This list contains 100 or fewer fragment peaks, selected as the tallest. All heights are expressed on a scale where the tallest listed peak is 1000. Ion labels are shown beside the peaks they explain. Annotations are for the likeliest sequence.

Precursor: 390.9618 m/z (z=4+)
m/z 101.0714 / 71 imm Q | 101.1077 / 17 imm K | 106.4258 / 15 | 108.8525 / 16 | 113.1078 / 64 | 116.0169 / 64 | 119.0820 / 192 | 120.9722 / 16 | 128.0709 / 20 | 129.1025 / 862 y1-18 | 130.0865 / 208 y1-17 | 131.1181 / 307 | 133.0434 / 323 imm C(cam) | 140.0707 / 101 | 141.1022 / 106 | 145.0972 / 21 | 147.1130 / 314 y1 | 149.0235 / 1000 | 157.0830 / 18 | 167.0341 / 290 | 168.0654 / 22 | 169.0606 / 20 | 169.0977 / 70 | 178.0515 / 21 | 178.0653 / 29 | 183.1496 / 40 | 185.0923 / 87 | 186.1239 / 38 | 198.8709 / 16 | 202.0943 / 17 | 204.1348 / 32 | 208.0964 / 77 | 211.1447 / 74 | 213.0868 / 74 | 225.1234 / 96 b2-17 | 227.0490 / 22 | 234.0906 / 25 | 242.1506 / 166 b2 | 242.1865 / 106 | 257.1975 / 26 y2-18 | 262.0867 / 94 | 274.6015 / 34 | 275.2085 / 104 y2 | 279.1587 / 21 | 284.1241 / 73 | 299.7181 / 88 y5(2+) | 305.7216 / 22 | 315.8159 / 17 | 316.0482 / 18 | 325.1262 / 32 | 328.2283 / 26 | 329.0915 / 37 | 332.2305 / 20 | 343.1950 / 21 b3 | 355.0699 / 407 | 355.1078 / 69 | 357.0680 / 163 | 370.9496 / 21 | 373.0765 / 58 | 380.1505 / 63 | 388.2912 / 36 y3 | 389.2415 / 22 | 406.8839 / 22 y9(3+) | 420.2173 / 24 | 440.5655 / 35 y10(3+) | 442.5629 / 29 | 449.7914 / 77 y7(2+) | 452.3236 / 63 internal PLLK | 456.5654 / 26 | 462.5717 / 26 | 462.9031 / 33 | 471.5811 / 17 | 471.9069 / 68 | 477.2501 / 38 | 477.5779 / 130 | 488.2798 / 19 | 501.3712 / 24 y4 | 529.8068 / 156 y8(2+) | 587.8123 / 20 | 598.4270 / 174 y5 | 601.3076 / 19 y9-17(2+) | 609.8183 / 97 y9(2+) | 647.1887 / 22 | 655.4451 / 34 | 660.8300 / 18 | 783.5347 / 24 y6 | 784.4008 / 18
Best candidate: LQTC(cam)C(cam)DK(cam)PLLKK - likely, 65%; or LQTC(cam)C(cam)D(cam)KPLLKK - long shot, 10%
Neutral mass: 1559.818 Da

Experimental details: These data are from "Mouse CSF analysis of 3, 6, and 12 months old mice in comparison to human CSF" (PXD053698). Organisms in this study: Homo sapiens and Mus musculus. Experimental condition: material: cerebrospinal fluid. Proteins were digested with trypsin. The measurements used Q Exactive as the mass spectrometer and HCD for fragmentation.